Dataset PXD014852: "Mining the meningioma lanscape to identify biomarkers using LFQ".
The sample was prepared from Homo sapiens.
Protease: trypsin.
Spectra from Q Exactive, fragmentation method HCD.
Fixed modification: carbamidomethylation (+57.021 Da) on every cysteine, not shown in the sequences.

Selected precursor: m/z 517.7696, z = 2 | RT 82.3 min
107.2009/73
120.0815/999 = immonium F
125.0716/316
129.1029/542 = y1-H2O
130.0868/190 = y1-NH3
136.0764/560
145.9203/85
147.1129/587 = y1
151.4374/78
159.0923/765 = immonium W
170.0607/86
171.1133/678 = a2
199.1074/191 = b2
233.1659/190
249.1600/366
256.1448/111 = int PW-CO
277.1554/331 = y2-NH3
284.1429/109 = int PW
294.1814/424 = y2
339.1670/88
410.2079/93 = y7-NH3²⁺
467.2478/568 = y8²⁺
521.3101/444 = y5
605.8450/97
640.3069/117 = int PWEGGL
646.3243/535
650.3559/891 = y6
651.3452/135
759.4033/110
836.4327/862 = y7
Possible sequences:
1) TPWEGGLFK - confident
PTMs: none
Explained intensity: 74%
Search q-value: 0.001
Protein: SUMO-conjugating enzyme UBC9 (UBE2I, P63279)
Protein positions: 51-59
Organism: Homo sapiens
Observed mass: 1033.525 Da
Cleavage: one end was not made by the enzyme
Order not shown by the fragments: G5-L7